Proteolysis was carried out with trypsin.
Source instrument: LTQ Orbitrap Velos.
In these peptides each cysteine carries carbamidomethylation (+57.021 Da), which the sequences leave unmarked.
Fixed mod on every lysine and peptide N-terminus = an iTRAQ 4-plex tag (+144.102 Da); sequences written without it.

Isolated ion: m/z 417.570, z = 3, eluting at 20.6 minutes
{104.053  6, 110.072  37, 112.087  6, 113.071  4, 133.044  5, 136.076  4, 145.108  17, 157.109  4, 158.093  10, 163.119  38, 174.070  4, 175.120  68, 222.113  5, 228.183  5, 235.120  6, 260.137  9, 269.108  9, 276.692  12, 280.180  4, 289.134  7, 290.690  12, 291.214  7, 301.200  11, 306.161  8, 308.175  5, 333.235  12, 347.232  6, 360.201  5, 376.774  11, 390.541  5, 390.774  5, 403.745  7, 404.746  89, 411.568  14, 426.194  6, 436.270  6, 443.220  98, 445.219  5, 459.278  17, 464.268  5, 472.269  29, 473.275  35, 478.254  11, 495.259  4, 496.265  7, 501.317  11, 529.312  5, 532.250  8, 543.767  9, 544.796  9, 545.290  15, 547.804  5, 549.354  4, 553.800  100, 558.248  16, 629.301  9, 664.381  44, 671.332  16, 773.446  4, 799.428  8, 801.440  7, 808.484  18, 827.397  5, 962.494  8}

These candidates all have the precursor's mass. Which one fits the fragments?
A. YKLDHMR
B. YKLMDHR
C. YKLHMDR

A, i.e. YKLDHMR. Count the b and y ions that match: 13 for A, 7 for B and 7 for C.

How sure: 99%
Peak annotations:
m/z 104.05: imm. M
m/z 110.07: imm. H
m/z 112.09: imm. R-NH3
m/z 136.08: imm. Y
m/z 145.11: tag ion
m/z 157.11: y1-H2O
m/z 158.09: y1-NH3
m/z 175.12: y1
m/z 222.11: y3^2+
m/z 269.11: int HM
m/z 280.18: a1
m/z 289.13: y2-NH3
m/z 290.69: b2^2+
m/z 306.16: y2
m/z 308.18: b1
m/z 347.23: b3^2+
m/z 404.75: b4^2+
m/z 411.57: p-H2O^3+
m/z 426.19: y3-NH3
m/z 443.22: y3
m/z 464.27: b5-H2O^2+
m/z 472.27: y6^2+
m/z 473.28: b5^2+
m/z 501.32: int KLD
m/z 558.25: y4
m/z 671.33: y5
m/z 808.48: b4